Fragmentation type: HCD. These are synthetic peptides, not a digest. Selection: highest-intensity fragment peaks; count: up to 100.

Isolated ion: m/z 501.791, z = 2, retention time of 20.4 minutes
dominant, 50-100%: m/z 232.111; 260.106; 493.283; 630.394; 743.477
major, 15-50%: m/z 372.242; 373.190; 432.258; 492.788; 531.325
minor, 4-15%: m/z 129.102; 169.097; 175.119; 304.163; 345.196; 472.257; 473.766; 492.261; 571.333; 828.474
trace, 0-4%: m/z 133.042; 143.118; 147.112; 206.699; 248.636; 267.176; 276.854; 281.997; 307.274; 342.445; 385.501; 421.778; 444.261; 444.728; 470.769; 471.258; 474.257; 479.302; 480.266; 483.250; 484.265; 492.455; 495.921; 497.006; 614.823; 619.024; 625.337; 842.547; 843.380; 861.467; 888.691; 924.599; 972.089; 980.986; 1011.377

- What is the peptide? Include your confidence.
  C[Carbamidomethyl]VIVVKER (almost certain, 99%)

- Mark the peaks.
  133.04 is a1+ | 175.12 is y1+ | 232.11 is a2+ | 260.11 is b2+ | 304.16 is y2+ | 345.20 is a3+ | 372.24 is y6++ | 373.19 is b3+ | 421.78 is y7++ | 432.26 is y3+ | 444.26 is a4+ | 472.26 is b4+ | 492.79 is p-H2O++ | 493.28 is p-NH3++ | 531.33 is y4+ | 571.33 is b5+ | 630.39 is y5+ | 743.48 is y6+ | 828.47 is b7+ | 842.55 is y7+

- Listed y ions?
  y1, y2, y3, y4, y5, y6 and y7.

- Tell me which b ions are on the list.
  b2, b3, b4, b5 and b7.